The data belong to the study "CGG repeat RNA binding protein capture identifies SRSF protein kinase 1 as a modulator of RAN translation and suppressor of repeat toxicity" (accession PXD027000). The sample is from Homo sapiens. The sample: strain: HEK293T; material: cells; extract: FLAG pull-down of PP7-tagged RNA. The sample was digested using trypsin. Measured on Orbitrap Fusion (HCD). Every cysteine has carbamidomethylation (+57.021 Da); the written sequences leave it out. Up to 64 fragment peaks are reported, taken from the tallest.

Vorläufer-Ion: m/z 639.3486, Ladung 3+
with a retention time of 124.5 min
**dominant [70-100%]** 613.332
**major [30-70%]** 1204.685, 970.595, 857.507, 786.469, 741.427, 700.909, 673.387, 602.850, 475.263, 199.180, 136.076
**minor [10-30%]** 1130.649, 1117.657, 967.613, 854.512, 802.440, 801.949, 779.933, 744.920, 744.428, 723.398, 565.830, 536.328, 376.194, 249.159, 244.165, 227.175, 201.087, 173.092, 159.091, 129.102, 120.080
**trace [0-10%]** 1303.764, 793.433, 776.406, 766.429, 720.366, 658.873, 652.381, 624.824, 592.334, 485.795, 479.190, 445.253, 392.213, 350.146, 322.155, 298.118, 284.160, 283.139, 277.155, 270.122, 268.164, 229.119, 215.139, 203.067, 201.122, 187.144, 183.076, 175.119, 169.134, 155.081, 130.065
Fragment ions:
857.51,y(7)
700.91,y(12)(2+)
673.39,y(5)
1204.69,y(10)
786.47,y(6)
602.85,y(10)(2+)
970.60,y(8)
1117.66,y(9)
801.95,y(14)(2+)
536.33,y(4)
744.43,y(13)(2+)
173.09,a(2)
201.09,b(2)
120.08,immonium F
183.08,b(2)-H2O
793.43,y(14)-NH3(2+)
284.16,int(SPV)
1303.76,y(11)
652.38,y(11)(2+)
485.80,y(8)(2+)
Best match: EAIDSPVSFLALHNQIR[Label:13C(6)], probability 0.99
Modifications: a heavy SILAC label on R17
Formula: C79[13C]6H136N24O26
Calculated mass: 1915.0259 Da
Explained intensity: 37%
Backbone bonds with an ion: 12 of 16